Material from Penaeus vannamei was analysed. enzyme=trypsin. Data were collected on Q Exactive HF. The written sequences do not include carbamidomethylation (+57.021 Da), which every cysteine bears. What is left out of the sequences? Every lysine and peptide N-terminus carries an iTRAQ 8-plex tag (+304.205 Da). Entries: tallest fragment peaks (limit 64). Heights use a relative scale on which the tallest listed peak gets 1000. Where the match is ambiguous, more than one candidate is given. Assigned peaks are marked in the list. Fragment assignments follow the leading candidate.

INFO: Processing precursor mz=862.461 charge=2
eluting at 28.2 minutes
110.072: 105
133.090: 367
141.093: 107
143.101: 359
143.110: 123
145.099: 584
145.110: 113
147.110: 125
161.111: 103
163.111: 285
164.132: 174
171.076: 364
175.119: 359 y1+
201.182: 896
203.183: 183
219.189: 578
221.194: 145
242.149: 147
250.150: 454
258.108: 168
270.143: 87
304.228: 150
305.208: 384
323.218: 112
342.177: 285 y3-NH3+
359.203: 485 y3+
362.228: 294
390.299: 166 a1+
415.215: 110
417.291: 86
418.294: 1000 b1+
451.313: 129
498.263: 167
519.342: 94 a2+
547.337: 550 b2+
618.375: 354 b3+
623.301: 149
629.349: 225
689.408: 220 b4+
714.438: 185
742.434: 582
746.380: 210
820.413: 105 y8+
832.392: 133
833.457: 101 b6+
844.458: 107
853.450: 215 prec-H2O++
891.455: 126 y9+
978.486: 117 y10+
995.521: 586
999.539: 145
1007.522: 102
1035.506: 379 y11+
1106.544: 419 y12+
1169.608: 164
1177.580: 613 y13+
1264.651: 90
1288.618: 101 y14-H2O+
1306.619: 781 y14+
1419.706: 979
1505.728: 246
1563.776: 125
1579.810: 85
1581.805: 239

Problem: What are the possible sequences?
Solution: LEAAGSASSSTVPSR
P(correct): 99%
Also possible: nothing close

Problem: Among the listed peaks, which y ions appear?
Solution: y1, y3, y8, y9, y10, y11, y12, y13 and y14.